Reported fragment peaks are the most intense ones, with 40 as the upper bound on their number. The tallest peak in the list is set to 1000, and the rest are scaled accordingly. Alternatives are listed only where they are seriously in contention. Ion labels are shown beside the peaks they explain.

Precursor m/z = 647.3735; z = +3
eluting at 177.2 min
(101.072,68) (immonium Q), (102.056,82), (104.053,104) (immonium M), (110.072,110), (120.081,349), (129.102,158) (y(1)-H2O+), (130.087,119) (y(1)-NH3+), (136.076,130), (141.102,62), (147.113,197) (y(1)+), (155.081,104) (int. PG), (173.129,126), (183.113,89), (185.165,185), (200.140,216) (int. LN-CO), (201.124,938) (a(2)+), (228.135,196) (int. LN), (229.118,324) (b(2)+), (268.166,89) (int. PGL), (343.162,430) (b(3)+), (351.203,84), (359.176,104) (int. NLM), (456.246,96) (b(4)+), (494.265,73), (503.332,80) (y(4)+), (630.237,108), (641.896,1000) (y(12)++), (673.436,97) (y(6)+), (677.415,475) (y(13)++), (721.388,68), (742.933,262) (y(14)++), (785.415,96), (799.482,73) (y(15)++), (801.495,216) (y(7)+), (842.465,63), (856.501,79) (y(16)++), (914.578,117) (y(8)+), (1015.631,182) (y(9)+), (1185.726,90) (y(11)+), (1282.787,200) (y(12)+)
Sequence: DLNLMAPGLTIQAVRVTK [99%]
PTMs: none
Formula: C85H150N24O25S
Precursor error: +3.2 ppm
Explained intensity: 79%
Cleavages seen: 12 of 17
Protein match: Erlin-1 (ERLIN1, O75477)
Location: 157-174
Protein's organism: Homo sapiens
Neutral mass: 1939.099 Da

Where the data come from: The sample was prepared from Homo sapiens. Experimental condition: method: Q Exactive, LC-MS/MS. Cleaved with trypsin. The method of fragmentation was HCD.